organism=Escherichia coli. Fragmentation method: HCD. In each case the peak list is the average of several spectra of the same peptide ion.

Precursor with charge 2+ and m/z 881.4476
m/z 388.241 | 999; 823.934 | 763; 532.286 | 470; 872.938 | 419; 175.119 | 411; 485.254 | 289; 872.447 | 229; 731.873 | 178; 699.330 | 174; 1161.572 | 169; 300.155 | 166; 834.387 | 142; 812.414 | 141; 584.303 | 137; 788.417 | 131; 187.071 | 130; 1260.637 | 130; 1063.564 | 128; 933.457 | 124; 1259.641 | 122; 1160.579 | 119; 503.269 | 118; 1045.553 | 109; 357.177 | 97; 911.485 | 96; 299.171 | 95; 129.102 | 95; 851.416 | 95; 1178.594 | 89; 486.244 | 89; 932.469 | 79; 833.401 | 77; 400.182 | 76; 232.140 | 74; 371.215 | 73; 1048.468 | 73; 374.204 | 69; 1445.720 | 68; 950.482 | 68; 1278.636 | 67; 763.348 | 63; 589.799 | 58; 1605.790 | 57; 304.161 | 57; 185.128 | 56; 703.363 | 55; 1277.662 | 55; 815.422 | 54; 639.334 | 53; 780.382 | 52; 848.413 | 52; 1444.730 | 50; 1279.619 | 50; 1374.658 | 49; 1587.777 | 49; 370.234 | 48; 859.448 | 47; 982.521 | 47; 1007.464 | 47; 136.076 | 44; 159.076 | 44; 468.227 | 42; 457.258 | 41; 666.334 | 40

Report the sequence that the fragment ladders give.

From precursor m/z 881.4476 and charge 2+, the neutral mass comes to 1760.881 Da.

y series read C-terminus first; origin at water plus a proton (19.018):
y1 175.119: +156.101 = R
y3 388.241: +213.122 = perhaps G + R, or N + V (order unknown)
y4 503.269: +115.028 = possibly D
y5 666.334: +163.065 = Y
y6 780.382: +114.048 = N
y7 851.416: +71.034 = A
y8 950.482: +99.066 = V
y9 1063.564: +113.082 = L/I
y10 1178.594: +115.030 = D
y11 1277.662: +99.068 = V
Last y ion to whole peptide (MH+): 484.23 = an unresolved gap

b-ion series, N-terminus onward, starting at 1.007 (a proton):
b(n) 187.071: +186.064 = perhaps W, or A + D, or E + G (order unknown)
b(n) 300.155: +113.084 = L/I
b(n) 357.177: +57.022 = G
b(n) 584.303: +227.126 = perhaps A + R, or L/I + N, or Q + V (order unknown)
b(n) 699.330: +115.027 = D
b(n) 812.414: +113.084 = L/I
b(n) 911.485: +99.071 = V
b(n) 982.521: +71.036 = A
b(n) 1374.658: +392.137 = an unresolved gap
b(n) 1587.777: +213.119 = perhaps G + R, or N + V (order unknown)
Whole peptide (MH+, less water) minus the last b ion: 156.10 = R

Given the precursor mass, the b ion at 357.177 and the y ion at 1277.662 break bonds that are 128.06 apart: Q

Putting the steps together: [186.064]LGQVDLVANY[115.028][213.119]R. This is not a full sequence. I and L are not distinguished.

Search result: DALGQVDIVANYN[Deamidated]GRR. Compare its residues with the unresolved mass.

DA accounts for the 186.064 gap (calc. 186.064).
N[Deamidated] accounts for the 115.028 gap (calc. 115.027).
GR accounts for the 213.119 gap (calc. 213.123).
Calculated mass 1760.881 Da; observed 1760.881 Da.

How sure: 99%
Assigned peaks:
| m/z | ion |
|---|---|
| 136.076 | imm(Y) |
| 159.076 | a2 |
| 175.119 | y1 |
| 185.128 | internal AL |
| 187.071 | b2 |
| 299.171 | internal LGQ |
| 300.155 | b3 |
| 357.177 | b4 |
| 370.234 | y3-H2O |
| 371.215 | y3-NH3 |
| 388.241 | y3 |
| 400.182 | internal GQVD |
| 485.254 | y4-H2O |
| 486.244 | y4-NH3 |
| 503.269 | y4 |
| 532.286 | y9 2+ |
| 584.303 | b6 |
| 589.799 | y10 2+ |
| 639.334 | y11 2+ |
| 666.334 | y5 |
| 699.330 | b7 |
| 703.363 | y12 2+ |
| 731.873 | y13 2+ |
| 763.348 | y6-NH3 |
| 780.382 | y6 |
| 788.417 | y14 2+ |
| 812.414 | b8 |
| 815.422 | y15-NH3 2+ |
| 823.934 | y15 2+ |
| 834.387 | y7-NH3 |
| 851.416 | y7 |
| 872.447 | precursor-H2O 2+ |
| 872.938 | precursor-NH3 2+ |
| 911.485 | b9 |
| 933.457 | y8-NH3 |
| 950.482 | y8 |
| 982.521 | b10 |
| 1063.564 | y9 |
| 1160.579 | y10-H2O |
| 1161.572 | y10-NH3 |
| 1178.594 | y10 |
| 1260.637 | y11-NH3 |
| 1277.662 | y11 |
| 1374.658 | b13 |
| 1444.730 | y13-H2O |
| 1445.720 | y13-NH3 |
| 1587.777 | b15 |